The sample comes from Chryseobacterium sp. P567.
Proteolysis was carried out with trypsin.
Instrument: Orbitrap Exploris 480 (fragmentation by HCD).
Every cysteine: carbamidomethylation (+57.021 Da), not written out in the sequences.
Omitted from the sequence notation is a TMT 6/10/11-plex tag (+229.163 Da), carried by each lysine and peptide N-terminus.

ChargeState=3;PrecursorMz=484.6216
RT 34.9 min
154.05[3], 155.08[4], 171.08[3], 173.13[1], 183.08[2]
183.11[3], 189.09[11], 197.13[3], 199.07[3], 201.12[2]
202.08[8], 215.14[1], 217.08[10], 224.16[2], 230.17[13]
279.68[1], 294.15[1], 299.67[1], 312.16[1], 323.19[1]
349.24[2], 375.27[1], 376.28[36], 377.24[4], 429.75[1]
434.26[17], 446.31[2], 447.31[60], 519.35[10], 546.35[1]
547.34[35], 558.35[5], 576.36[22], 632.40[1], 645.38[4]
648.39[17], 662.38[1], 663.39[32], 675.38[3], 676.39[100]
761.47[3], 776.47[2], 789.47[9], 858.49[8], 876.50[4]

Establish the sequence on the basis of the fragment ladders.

Neutral precursor mass: 1450.843 Da, from m/z 484.6216 at charge 3+.

y series, C-terminal end first, starting from the mass of water plus a proton (19.018):
y1 376.28: +357.26 = K(+229.16)
y2 447.31: +71.03 = A
y3 576.36: +129.05 = E
y4 663.39: +87.03 = S
y5 776.47: +113.08 = L/I
From the final y ion to the full peptide (MH+): 675.38 = an open gap

b ions, from the N-terminus, starting at a proton (1.007):
b1 377.24: +376.23 = F with the terminal +229.16
b2 434.26: +57.02 = G
b3 547.34: +113.08 = L/I
b4 676.39: +129.05 = E
b5 789.47: +113.08 = L/I
b6 876.50: +87.03 = S
Spacing between the final b ion and MH+ minus water: 557.34 = an open gap

The match is FGLEISEAK (calculated mass 1450.844 Da). The steps do not tell L from I, so the letters chosen there are not shown by the ladders.

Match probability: 99%
Fragment matches:
ion	m/z
IS-28 internal	173.13
IS-18 internal	183.11
SE-28 internal	189.09
SE-18 internal	199.07
IS internal	201.12
SE internal	217.08
y2^2	224.16
cleaved tag	230.17
y3-18^2	279.68
y4-18^2	323.19
a1	349.24
y1	376.28
b1	377.24
b2	434.26
y2	447.31
a3	519.35
b3	547.34
y3-18	558.35
y3	576.36
y4-18	645.38
a4	648.39
y4	663.39
b4	676.39
a5	761.47
y5	776.47
b5	789.47
b6-18	858.49
b6	876.50